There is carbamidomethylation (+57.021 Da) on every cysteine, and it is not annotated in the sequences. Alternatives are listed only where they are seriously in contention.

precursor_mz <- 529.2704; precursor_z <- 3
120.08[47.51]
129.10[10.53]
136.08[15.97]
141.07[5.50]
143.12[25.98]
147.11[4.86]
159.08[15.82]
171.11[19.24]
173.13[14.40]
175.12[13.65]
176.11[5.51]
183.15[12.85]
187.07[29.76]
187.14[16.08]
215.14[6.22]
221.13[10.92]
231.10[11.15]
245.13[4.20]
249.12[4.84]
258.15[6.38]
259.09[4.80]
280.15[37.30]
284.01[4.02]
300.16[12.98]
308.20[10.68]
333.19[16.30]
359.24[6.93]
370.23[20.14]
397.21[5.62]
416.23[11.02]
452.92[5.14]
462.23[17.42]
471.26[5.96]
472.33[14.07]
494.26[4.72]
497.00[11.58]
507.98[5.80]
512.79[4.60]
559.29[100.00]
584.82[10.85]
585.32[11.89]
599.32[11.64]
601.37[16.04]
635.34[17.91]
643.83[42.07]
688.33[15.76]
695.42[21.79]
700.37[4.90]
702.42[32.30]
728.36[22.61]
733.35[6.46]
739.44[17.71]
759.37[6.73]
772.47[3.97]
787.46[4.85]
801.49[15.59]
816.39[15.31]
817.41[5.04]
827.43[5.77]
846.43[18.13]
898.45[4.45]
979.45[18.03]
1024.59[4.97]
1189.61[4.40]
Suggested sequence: GELPPLYGAEPEASR
Confidence: 0.99
Chemical formula: C70H108N18O24
Calculated mass: 1584.7784 Da
Share of listed intensity explained: 44%
Bonds covered: 12 of 14
Protein: Centrosomal protein of 72 kDa (CEP72, Q9P209)
Residues: 275-289
Organism: Homo sapiens
Neutral mass: 1584.789 Da
Order not fixed by the main ion series: G1-E2, A13-S14
Fragment matches:
120.08[47.51] [?]
129.10[10.53] [?]
136.08[15.97] [imm Y]
141.07[5.50] [?]
143.12[25.98] [?]
147.11[4.86] [?]
159.08[15.82] [a2]
171.11[19.24] [?]
173.13[14.40] [?]
175.12[13.65] [y1]
176.11[5.51] [?]
183.15[12.85] [?]
187.07[29.76] [b2]
187.14[16.08] [?]
215.14[6.22] [?]
221.13[10.92] [?]
231.10[11.15] [?]
245.13[4.20] [?]
249.12[4.84] [?]
258.15[6.38] [?]
259.09[4.80] [?]
280.15[37.30] [y5(2+)]
284.01[4.02] [?]
300.16[12.98] [b3]
308.20[10.68] [LPP internal]
333.19[16.30] [y3]
359.24[6.93] [?]
370.23[20.14] [?]
397.21[5.62] [b4]
416.23[11.02] [?]
452.92[5.14] [?]
462.23[17.42] [y4]
471.26[5.96] [PPLY internal]
472.33[14.07] [?]
494.26[4.72] [b5]
497.00[11.58] [?]
507.98[5.80] [?]
512.79[4.60] [?]
559.29[100.00] [y5]
584.82[10.85] [?]
585.32[11.89] [?]
599.32[11.64] [PPLYGA internal]
601.37[16.04] [?]
635.34[17.91] [?]
643.83[42.07] [y12(2+)]
688.33[15.76] [y6]
695.42[21.79] [?]
700.37[4.90] [y13(2+)]
702.42[32.30] [?]
728.36[22.61] [?]
733.35[6.46] [?]
739.44[17.71] [?]
759.37[6.73] [y7]
772.47[3.97] [?]
787.46[4.85] [?]
801.49[15.59] [?]
816.39[15.31] [y8]
817.41[5.04] [?]
827.43[5.77] [b8]
846.43[18.13] [?]
898.45[4.45] [?]
979.45[18.03] [y9]
1024.59[4.97] [?]
1189.61[4.40] [?]

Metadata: Biological source: Homo sapiens. How were the ions fragmented? By HCD.